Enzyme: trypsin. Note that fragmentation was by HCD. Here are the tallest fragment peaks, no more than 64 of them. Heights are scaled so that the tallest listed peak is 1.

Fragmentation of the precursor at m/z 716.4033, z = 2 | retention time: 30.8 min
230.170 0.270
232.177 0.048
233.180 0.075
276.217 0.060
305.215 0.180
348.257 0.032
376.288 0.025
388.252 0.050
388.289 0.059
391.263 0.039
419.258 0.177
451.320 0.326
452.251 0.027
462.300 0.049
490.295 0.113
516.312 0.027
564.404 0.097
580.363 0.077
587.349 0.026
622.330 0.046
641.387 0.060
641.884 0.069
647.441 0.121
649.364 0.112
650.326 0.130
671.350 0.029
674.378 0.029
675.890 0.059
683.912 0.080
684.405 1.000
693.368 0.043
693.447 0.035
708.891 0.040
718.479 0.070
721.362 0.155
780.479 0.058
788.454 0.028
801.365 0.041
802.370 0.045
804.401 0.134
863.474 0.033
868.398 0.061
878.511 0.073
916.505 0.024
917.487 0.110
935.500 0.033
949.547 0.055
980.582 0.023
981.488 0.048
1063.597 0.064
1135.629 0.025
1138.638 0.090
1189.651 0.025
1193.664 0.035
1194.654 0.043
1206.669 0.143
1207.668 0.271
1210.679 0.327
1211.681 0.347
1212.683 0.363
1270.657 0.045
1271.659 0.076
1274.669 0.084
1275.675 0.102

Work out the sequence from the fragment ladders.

At charge 2+, a precursor m/z of 716.4033 gives a neutral mass of 1430.792 Da.

With a proton (1.007) as the starting point, the b ladder from the N-terminus reads:
b1 419.258: +418.251 = N with the terminal +304.21
b2 490.295: +71.037 = A
b3 650.326: +160.031 = C(+57.02)
b4 721.362: +71.036 = A
b5 868.398: +147.036 = M(+15.99)
b6 981.488: +113.090 = L/I
Difference between MH+ less water and the last b ion: 432.30 = K(+304.21)

Sequence matched: [+304.2071]-NAC[+57.0215]AM[+15.9949]LK[+304.2071] (theoretical mass 1430.787 Da). The ladders do not distinguish L from I.

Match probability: 99%
Explained peaks: 305.215 cleaved tag; 391.263 a1; 419.258 b1; 451.320 y1; 462.300 a2; 490.295 b2; 564.404 y2; 622.330 a3; 647.441 y3-64; 650.326 b3; 684.405 precursor-64^2; 693.368 a4; 718.479 y4-64; 721.362 b4; 804.401 b5-64; 868.398 b5; 878.511 y5-64; 917.487 b6-64; 949.547 y6-64; 981.488 b6